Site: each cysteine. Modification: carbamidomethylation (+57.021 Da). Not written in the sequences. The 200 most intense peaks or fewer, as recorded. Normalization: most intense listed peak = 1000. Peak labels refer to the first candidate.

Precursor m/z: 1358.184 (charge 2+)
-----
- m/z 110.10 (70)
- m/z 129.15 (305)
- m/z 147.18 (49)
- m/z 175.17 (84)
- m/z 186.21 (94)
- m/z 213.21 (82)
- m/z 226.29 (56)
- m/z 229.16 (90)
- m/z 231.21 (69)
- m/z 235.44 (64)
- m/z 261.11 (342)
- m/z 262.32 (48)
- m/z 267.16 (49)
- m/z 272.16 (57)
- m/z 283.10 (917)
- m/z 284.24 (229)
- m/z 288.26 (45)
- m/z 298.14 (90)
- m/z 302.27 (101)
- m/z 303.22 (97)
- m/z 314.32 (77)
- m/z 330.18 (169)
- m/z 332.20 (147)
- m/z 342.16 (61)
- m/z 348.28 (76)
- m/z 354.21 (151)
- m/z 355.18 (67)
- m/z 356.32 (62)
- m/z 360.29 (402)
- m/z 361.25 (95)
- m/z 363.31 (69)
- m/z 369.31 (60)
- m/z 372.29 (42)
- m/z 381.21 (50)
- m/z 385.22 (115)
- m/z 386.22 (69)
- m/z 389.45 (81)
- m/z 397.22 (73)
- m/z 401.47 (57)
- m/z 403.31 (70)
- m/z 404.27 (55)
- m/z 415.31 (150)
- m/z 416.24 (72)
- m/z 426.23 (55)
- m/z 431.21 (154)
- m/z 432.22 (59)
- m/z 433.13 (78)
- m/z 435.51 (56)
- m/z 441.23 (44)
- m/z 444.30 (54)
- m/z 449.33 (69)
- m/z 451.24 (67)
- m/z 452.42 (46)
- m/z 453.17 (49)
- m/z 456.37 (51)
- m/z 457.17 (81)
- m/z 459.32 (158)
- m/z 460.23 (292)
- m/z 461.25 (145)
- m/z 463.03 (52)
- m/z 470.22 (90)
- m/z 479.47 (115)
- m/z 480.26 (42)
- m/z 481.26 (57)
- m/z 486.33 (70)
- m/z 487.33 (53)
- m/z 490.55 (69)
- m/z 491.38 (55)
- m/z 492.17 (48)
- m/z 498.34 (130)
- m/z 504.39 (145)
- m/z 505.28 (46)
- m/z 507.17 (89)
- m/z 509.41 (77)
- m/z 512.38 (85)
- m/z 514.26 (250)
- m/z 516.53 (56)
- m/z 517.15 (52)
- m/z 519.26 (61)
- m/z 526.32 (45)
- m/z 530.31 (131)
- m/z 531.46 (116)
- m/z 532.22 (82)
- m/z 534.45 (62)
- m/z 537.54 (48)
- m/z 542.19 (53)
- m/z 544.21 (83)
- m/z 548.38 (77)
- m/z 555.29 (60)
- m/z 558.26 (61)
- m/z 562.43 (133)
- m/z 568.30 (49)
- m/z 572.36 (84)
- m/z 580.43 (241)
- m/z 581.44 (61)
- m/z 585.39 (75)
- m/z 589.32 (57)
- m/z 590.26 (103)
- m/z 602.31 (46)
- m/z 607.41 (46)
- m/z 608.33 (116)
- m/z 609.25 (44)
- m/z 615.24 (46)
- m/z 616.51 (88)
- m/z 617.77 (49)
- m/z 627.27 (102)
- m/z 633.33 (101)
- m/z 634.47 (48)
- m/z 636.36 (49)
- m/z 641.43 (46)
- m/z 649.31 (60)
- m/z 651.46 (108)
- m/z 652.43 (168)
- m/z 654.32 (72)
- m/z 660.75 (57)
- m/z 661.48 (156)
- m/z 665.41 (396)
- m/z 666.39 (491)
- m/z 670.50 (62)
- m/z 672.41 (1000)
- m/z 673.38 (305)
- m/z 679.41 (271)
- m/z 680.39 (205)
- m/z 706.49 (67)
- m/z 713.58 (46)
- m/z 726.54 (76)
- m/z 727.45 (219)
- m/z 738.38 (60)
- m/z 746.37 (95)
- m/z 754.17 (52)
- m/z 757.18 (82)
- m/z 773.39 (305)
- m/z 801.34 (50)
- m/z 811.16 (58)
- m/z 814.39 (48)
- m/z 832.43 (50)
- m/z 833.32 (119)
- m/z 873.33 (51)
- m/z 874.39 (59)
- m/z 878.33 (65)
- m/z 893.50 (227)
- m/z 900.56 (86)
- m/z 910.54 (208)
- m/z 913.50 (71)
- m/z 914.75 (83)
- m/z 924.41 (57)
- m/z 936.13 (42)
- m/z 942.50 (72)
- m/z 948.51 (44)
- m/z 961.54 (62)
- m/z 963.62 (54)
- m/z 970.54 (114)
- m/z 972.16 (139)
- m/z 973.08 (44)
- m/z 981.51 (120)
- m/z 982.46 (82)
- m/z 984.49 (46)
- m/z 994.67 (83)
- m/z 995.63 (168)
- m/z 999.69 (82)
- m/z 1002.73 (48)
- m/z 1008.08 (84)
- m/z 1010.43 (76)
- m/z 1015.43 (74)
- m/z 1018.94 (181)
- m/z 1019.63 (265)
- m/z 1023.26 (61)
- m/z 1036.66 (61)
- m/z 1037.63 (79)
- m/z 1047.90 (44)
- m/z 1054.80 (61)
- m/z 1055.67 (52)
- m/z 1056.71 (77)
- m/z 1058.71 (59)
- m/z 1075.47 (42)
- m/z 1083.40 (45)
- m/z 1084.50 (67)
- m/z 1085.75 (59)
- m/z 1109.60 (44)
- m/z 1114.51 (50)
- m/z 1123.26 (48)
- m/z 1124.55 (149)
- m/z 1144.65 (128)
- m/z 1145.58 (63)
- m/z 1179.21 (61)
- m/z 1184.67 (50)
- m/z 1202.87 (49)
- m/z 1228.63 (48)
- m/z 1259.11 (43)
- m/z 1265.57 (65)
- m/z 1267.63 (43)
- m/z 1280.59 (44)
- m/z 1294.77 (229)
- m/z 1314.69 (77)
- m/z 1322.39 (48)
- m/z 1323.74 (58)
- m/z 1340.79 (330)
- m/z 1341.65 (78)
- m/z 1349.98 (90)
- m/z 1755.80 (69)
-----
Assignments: 110.10 [Imm-H], 129.15 [y1-H2O], 147.18 [y1], 261.11 [b2], 332.20 [a3], 342.16 [b3-H2O], 360.29 [b3], 361.25 [b3 M+1], 372.29 [y3-NH3], 389.45 [y3], 460.23 [y4], 507.17 [b4], 580.43 [a5], 590.26 [b5-H2O], 608.33 [b5], 609.25 [b5 M+1], 651.46 [a6], 661.48 [b6-H2O], 672.41 [y6], 673.38 [y6 M+1], 679.41 [b6], 773.39 [y7], 833.32 [b8], 893.50 [y8-NH3], 910.54 [y8], 961.54 [b9], 970.54 [y18 2+], 972.16 [b18 2+], 981.51 [y9], 982.46 [y9 M+1], 1058.71 [b10], 1144.65 [y10], 1145.58 [y10 M+1], 1340.79 [b13-NH3 or y12-H2O]
Assignment: MEVFTAPGKPTVVVDYAHTPDALEK
P(correct): 99%
Chemical formula: C123H191N29O38S; Share of listed intensity explained: 30%; Cleavages seen: 17 of 24; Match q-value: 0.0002; Observed mass: 2714.353 Da; Stretches of unproven order: M1-E2, T11-D15, P20-D21, L23-E24

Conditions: The sample: organism: Salmonella enterica serovar Typhimurium; material: cells; medium: M9CA medium with glucose. The protease used was trypsin. Spectrometer: Orbitrap Fusion Lumos. The fragment scans are low resolution (about ±0.5 m/z).